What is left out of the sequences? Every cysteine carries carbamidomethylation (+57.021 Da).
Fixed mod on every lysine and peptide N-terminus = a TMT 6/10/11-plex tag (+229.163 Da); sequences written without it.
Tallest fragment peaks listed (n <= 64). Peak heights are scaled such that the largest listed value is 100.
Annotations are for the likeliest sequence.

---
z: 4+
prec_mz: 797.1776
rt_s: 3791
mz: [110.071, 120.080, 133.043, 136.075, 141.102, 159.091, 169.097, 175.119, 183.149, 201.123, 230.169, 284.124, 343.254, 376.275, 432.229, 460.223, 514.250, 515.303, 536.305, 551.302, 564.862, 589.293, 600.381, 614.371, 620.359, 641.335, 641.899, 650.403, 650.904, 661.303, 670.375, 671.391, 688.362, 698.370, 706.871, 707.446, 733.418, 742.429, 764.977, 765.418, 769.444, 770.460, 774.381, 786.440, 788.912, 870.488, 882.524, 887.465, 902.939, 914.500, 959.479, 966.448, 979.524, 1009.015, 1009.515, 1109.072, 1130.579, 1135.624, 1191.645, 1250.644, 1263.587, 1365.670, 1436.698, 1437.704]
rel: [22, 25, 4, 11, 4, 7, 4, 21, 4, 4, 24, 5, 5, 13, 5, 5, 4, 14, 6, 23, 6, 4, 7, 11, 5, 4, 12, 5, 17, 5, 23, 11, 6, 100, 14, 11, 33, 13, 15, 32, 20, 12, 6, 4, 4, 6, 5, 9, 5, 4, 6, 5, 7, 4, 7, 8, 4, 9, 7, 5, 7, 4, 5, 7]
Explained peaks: 175.12 -> y1, 706.87 -> y11++, 902.94 -> y14++, 959.48 -> y15++, 1009.02 -> y16++, 1109.07 -> y18++, 515.30 -> b3, 614.37 -> b4, 742.43 -> b5, 870.49 -> b6, 110.07 -> Imm-H, 136.08 -> Imm-Y, 230.17 -> intact tag, 1009.52 -> y16++ iso1
Best candidate: GIDVQQVSLVINYDLPTNRENYIHR
Confidence in the match: high, 90%
Modified residues: only the fixed ones
Chemical formula: C138[13C]4H226N39[15N]O43
Monoisotopic mass: 3184.6832 Da
Precursor mass error: -0.6 ppm
Intensity explained: 23%
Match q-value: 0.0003
Measured neutral mass: 3184.681 Da

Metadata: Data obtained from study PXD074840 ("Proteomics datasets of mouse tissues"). The sample was taken from Mus musculus. Sample details: strain: C57BL/6N; sex: male and female mixed in TMT set. The protease here was trypsin. Instrument = Orbitrap Exploris 240; fragmentation = HCD.